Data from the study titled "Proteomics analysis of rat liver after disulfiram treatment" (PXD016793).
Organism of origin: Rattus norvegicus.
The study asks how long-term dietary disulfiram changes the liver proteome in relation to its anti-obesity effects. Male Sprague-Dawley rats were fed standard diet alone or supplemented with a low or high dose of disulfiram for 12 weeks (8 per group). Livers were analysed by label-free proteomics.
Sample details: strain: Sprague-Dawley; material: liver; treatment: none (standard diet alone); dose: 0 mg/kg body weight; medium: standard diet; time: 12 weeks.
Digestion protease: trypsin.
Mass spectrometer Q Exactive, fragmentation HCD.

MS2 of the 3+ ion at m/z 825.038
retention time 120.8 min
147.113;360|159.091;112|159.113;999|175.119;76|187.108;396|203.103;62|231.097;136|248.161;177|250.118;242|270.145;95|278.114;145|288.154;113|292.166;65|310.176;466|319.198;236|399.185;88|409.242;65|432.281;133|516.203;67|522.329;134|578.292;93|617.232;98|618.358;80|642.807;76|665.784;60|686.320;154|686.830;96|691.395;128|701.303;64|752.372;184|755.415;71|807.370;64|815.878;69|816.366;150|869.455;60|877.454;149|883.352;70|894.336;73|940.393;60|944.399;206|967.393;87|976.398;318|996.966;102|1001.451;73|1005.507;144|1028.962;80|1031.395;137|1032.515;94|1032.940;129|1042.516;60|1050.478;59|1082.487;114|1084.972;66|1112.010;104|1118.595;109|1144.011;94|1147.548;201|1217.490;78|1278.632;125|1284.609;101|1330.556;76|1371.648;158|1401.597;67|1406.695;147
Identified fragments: 147.11 (y1), 159.11 (a2), 187.11 (b2), 270.15 (b3-H2O), 288.15 (b3), 292.17 (y2-H2O), 310.18 (y2), 399.19 (b4-H2O), 409.24 (y3), 522.33 (y4), 996.97 (y18-CH4SO^2), 1028.96 (y18^2), 1084.97 (y19-NH3^2), 1112.01 (y20-CH4SO^2), 1144.01 (y20^2)
Top hit: SVTEFNGDTITNTM[Oxidation]TLGDIVYK with a calcium ion in place of two protons (+37.947 Da) (unlocalised), probability 40% or anything else, probability 60%
Neutral mass: 2472.092 Da